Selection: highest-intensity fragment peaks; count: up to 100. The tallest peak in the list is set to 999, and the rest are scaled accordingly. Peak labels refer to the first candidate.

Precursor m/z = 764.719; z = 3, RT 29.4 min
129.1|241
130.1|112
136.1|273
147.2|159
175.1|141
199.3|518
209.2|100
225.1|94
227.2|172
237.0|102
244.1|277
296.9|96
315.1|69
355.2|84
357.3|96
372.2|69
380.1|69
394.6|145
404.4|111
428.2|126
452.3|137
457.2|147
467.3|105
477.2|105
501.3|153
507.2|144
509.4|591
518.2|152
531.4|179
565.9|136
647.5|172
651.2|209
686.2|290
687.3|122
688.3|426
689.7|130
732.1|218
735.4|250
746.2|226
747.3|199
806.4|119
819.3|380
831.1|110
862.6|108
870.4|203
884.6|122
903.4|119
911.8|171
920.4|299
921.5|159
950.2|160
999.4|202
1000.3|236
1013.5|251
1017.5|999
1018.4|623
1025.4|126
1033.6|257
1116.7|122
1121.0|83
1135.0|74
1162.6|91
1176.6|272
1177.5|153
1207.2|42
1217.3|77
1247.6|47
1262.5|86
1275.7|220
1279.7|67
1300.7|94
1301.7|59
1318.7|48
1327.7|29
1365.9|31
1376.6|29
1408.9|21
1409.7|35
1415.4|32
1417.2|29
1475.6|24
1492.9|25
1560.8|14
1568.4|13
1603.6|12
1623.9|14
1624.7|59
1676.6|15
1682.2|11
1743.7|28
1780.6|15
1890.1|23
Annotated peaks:
147.2,y1
518.2,y4
819.3,y7
920.4,y8
1017.5,y9
509.4,y9^2
1116.7,y10
1279.7,y11
911.8,y17^2
1033.6,y19^2
689.7,y19^3
227.2,b2
355.2,b3
884.6,b9
1013.5,b10
507.2,b10^2
1176.6,b11
1275.7,b12
129.1,y1-H2O
999.4,y9-H2O
209.2,b2-H2O
452.3,b4-H2O
199.3,a2
136.1,Imm-Y
921.5,y8+i
1018.4,y9+i
1177.5,b11+i
Likeliest peptide: ILQDAAGSKEYVPTATENEQK
Assignment confidence: 99%
Alternative assignments: -
Modified residues: none
Theoretical neutral mass: 2291.1281 Da
Bond coverage: 11 of 20
Taxon: Xenopus laevis
Precursor neutral mass: 2291.135 Da
Order taken from the database: A5-K9, A15-E17, N18-Q20

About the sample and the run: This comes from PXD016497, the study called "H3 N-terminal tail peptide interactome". The sample analysed here came from Xenopus laevis. The sample: material: egg extract; extract: biotinylated H3.3 N-terminal tail peptide pull-down, streptavidin beads. Protease used: trypsin. Acquisition: HCD on Orbitrap Fusion. Fragment masses are of low resolution, good to about 0.5 m/z.